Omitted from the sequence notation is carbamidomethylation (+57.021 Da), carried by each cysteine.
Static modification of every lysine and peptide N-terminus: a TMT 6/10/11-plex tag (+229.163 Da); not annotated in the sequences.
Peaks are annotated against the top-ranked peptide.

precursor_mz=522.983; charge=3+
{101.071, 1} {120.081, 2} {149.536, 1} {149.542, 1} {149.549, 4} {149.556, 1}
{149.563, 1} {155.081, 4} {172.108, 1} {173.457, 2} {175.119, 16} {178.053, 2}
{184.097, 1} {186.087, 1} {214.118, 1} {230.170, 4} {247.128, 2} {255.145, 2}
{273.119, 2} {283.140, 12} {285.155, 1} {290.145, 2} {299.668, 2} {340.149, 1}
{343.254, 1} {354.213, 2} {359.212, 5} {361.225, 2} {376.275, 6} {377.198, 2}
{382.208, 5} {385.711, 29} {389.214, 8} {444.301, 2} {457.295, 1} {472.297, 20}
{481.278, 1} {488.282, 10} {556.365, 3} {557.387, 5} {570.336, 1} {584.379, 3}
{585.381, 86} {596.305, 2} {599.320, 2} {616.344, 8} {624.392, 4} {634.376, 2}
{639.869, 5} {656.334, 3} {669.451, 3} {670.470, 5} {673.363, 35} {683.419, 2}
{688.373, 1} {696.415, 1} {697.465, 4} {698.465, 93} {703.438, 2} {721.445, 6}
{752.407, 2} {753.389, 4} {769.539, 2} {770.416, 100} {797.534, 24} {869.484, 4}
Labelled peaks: y1 +R = 175.119, y2 +D = 290.145, y3 +V = 389.214, y4 +V = 488.282, y5 +Q = 616.344, y6 +G = 673.363, y7 +P = 770.416, y7++ = 385.711, y8 +V = 869.484, b1 +E = 359.212, b2 +L = 472.297, b3 +L = 585.381, b4 +I = 698.465, b5 +V = 797.534, y2-NH3 = 273.119, y5-NH3 = 599.320, y5-H2O++ = 299.668, y6-NH3 = 656.334, y7-H2O = 752.407, y7-NH3 = 753.389, y7-NH3++ = 377.198, a2 = 444.301, a3 = 557.387, a4 = 670.470, a5 = 769.539, internal PG = 155.081, internal GQ = 186.087, internal PGQ = 283.140, internal GQV = 285.155, internal VPGQ = 382.208, internal PGQVV = 481.278, internal PGQVVD = 596.305, imm. Q = 101.071, intact tag = 230.170
Leading candidate: ELLIVPGQVVDR (confidence 99%)
PTMs: only the fixed ones
Formula: C68[13C]4H124N17[15N]O20
Monoisotopic mass: 1565.9344 Da
Intensity explained: 87%
Source protein: Polyunsaturated fatty acid lipoxygenase ALOX15B (ALOX15B, O15296)
Measured neutral mass: 1565.927 Da
Residues whose order the peaks leave open: none

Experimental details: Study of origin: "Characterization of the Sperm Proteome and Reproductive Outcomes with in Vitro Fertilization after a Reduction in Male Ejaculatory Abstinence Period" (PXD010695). Organism of origin: Homo sapiens. The peptides come from proteins digested with trypsin. How were the spectra acquired? On Orbitrap Fusion, using HCD.